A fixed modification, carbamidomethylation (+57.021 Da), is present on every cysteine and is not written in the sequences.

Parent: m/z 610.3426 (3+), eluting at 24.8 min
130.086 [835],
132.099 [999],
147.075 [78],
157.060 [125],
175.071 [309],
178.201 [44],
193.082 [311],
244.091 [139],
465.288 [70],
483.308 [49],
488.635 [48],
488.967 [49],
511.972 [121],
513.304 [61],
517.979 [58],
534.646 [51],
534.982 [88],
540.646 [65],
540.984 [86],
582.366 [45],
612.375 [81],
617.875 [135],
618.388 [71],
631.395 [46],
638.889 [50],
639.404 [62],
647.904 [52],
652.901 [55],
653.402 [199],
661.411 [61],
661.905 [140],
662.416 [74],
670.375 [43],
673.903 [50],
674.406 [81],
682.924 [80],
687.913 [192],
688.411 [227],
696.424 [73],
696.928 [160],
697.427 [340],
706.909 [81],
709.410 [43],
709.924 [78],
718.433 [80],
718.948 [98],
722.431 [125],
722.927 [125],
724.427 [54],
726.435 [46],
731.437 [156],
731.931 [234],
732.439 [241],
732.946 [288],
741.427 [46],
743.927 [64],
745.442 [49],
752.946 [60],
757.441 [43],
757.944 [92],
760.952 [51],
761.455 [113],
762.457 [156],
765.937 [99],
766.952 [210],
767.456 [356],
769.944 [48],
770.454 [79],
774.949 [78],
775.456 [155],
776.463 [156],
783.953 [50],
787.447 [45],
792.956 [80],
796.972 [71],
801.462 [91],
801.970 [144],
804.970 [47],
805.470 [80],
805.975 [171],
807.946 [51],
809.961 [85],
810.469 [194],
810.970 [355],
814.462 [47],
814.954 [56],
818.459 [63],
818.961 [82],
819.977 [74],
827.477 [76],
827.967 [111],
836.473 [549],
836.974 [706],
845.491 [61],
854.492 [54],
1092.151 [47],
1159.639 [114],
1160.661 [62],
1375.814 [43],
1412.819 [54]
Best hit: (me2)-EGTTPK(me2)PK(me2)RAAVAASSSS
Confidence: very likely, 90%
Competing matches: none found
Mods: dimethylation on the N-terminus, dimethylation on K6 and dimethylation on K8
Calculated mass: 1828.0054 Da
Precursor mass error: +0.3 ppm
Share of listed intensity explained: 47%
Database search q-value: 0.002
Residues whose order the peaks leave open: P5-K6, P7-A13
Fragment ions:
* 130.09 = a1
* 175.07 = y2-18
* 193.08 = y2
* 670.38 = b6
* 687.91 = b13-17(2+)
* 688.41 = b13-17(2+) isotope
* 696.42 = b13(2+)
* 706.91 = y14(2+)
* 722.93 = b14-18(2+)
* 731.93 = b14(2+)
* 732.44 = b14(2+) isotope
* 732.95 = b14(2+) 2nd isotope
* 757.44 = y15(2+)
* 766.95 = b15-17(2+)
* 767.46 = b15-17(2+) isotope
* 775.46 = b15(2+)
* 807.95 = y16(2+)
* 809.96 = b16-18(2+)
* 810.47 = b16-17(2+)
* 810.97 = b16-17(2+) isotope
* 818.96 = b16(2+)
* 827.48 = y17-18(2+)
* 827.97 = y17-17(2+)
* 836.47 = y17(2+)
* 836.97 = y17(2+) isotope
* 1159.64 = y12
* 1412.82 = y14

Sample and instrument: The biological source of the sample is Mus musculus. Sample details: strain: C57BL/6; material: primary cortical neurons (embryonic, 7 days in vitro); medium: neurobasal medium with B27; extract: N-terminal peptide enrichment (TAILS); fraction: fraction 2. Cleavage enzyme: trypsin. Mass spectrometer LTQ Orbitrap, fragmentation HCD.